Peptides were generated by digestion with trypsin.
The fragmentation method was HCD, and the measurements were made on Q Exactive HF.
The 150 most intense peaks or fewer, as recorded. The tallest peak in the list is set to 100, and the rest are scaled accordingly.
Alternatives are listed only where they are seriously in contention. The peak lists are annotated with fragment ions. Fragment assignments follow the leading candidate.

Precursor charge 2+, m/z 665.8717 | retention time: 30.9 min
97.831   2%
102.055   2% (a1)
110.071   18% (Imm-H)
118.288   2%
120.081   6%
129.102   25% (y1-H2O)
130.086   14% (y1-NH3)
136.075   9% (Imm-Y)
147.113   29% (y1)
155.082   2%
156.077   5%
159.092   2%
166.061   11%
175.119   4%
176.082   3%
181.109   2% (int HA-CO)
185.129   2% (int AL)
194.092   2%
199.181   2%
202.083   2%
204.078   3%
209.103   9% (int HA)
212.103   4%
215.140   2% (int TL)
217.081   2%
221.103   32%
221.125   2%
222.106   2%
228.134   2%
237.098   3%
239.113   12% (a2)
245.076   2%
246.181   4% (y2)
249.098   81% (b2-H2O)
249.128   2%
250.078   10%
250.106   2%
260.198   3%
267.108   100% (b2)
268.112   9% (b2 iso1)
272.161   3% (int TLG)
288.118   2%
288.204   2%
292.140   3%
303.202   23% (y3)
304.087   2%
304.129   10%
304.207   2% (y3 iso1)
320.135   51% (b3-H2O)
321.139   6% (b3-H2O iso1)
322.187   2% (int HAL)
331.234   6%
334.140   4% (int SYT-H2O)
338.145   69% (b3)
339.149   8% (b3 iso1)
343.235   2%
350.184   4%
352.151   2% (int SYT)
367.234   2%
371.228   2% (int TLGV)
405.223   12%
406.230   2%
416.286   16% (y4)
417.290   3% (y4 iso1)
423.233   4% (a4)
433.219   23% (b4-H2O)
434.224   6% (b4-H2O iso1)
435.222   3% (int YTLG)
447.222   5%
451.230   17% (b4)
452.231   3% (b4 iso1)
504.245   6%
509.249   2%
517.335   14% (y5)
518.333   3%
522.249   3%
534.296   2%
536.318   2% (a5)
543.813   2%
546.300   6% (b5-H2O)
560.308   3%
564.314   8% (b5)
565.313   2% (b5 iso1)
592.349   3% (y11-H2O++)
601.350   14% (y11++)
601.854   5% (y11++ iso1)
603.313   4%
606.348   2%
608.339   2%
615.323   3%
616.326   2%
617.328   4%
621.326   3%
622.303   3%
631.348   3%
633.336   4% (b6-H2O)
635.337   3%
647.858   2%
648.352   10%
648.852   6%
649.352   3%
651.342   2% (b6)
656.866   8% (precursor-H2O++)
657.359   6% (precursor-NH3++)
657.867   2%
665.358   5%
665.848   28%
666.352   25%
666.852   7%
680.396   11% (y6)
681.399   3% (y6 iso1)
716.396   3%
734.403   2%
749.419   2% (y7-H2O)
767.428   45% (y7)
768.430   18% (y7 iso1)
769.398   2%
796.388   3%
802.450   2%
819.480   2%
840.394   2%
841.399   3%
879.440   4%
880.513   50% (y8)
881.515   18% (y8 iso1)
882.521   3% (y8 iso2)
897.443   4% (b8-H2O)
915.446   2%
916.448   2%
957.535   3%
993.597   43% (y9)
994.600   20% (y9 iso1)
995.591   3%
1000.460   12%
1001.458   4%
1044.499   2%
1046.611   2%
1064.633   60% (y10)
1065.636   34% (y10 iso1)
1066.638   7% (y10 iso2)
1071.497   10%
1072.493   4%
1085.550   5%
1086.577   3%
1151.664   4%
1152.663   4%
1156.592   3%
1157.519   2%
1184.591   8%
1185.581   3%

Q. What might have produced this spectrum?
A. EHALLSYTLGVK, 99%

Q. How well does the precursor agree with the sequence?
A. The mass error is -0.3 ppm, as the calculated m/z is 665.8719.

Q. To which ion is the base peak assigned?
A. The m/z 267.108 peak is b2, meaning the first 2 residues (EH), charge 1+.

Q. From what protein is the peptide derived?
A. Elongation factor 1-alpha (EF1-alpha, Q2V085, Pocillopora damicornis), residues 135 to 146 (not unique: other genes encoding it, 1).

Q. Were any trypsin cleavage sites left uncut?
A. The peptide contains none.